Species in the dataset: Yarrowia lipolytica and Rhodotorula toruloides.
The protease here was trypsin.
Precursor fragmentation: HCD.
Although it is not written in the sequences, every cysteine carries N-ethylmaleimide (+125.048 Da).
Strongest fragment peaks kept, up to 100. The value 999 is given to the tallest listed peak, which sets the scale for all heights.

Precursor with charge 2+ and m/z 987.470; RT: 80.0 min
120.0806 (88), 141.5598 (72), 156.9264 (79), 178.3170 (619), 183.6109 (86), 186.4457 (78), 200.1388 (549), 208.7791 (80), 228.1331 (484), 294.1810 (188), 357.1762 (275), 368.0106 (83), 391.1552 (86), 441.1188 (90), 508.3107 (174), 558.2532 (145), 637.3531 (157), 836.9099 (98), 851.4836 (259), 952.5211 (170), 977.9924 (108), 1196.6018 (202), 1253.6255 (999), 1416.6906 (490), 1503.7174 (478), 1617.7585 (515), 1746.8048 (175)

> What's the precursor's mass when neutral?
1972.925 Da [(m/z − 1.00728) × 2].

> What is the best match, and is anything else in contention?
NLENSYGDETTLETLFK [99%]

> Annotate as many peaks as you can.
294.1810: y2; 508.3107: y4; 637.3531: y5; 851.4836: y7; 1196.6018: y10; 1253.6255: y11; 1416.6906: y12; 1503.7174: y13; 1617.7585: y14; 1746.8048: y15; 228.1331: b2; 357.1762: b3; 558.2532: b5; 200.1388: a2; 120.0806: immonium F

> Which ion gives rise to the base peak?
The identity of the m/z 1253.6255 peak is y11: the last 11 residues (GDETTLETLFK), charge 1+.

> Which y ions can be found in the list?
y2, y4, y5, y7, y10, y11, y12, y13, y14 and y15.

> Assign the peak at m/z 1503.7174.
m/z 1503.7174 is labelled y13, which refers to the last 13 residues (SYGDETTLETLFK), charge 1+.